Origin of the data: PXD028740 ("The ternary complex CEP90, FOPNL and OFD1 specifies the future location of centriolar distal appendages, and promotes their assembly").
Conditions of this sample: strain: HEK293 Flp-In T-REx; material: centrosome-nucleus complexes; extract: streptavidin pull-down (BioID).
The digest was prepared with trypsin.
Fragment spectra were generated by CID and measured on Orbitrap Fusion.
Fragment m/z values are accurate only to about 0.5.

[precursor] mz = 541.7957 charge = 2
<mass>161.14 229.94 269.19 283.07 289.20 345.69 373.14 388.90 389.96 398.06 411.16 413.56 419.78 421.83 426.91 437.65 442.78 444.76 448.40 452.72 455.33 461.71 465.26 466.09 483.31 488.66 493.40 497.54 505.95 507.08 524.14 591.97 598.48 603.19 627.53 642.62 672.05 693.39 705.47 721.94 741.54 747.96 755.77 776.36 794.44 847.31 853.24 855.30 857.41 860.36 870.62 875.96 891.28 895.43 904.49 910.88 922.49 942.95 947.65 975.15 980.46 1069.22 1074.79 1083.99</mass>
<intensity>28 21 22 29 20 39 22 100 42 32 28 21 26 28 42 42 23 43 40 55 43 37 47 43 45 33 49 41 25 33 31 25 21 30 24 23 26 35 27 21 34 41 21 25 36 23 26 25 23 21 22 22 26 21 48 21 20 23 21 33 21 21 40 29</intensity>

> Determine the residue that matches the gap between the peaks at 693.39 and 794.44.
A residue mass of 101.05, that of threonine (T), matches the observed gap of 101.05.

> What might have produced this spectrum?
* NPASLPLTQAA | almost certain

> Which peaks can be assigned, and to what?
| m/z | ion |
|---|---|
| 161.14 | y2 |
| 289.20 | y3 |
| 283.07 | b3 |
| 483.31 | b5 |
| 693.39 | b7 |
| 794.44 | b8 |
| 922.49 | b9 |
| 373.14 | y4-NH3 |
| 465.26 | b5-H2O |
| 776.36 | b8-H2O |
| 904.49 | b9-H2O |